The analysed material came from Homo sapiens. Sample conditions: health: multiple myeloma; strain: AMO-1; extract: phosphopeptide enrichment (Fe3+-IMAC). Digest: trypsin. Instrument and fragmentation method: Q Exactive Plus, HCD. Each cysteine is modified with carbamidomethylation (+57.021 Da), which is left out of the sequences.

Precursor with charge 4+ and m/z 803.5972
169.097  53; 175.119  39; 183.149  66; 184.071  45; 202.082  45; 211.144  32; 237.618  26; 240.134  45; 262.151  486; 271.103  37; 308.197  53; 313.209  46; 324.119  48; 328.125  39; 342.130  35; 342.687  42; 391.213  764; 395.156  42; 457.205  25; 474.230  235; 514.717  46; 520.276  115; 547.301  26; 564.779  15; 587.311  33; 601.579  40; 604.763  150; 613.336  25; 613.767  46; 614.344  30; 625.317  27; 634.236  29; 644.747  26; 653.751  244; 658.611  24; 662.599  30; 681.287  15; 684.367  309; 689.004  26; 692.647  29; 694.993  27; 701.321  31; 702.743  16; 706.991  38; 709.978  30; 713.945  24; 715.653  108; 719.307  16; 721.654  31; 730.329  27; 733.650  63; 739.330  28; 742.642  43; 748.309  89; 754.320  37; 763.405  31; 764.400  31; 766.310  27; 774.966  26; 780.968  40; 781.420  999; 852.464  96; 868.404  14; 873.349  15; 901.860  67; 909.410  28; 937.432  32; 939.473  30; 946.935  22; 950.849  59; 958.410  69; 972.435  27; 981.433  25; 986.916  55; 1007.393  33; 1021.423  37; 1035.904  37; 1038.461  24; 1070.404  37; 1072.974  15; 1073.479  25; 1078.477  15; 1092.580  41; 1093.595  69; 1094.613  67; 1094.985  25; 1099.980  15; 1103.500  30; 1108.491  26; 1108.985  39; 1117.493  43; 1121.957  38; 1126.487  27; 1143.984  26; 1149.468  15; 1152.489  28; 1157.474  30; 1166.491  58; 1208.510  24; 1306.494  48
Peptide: unassigned